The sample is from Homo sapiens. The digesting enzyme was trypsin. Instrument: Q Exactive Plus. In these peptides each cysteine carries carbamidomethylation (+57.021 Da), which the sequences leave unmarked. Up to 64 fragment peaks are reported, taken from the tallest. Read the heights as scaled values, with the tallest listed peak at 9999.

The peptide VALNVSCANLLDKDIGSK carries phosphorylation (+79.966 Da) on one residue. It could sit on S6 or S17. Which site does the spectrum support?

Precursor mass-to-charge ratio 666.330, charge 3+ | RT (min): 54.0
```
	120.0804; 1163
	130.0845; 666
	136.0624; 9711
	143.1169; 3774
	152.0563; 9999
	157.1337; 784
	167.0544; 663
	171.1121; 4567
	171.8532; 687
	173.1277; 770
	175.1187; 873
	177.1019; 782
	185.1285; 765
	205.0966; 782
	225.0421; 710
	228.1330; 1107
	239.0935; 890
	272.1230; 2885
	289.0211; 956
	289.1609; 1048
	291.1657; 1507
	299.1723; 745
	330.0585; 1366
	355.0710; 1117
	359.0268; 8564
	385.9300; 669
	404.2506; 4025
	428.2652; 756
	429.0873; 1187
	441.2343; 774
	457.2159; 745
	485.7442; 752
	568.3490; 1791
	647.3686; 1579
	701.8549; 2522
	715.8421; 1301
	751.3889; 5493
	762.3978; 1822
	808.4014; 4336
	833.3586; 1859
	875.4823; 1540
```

The observation of y4 at 404.2506, y6 at 647.3686 and y7 at 762.3978 is consistent with S6 and inconsistent with S17. S6 is the site: VALNVS[Phospho]CANLLDKDIGSK.

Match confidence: very strong
Identified fragments: y3 (291.17), y4 (404.25), y6 (647.37), y7 (762.40), y8 (875.48), b2 (171.11), y1-NH3 (130.08), y13-H3PO4++ (701.85), y14-H3PO4++ (751.39), y15-H3PO4++ (808.40), a2 (143.12), int(ALN) (299.17)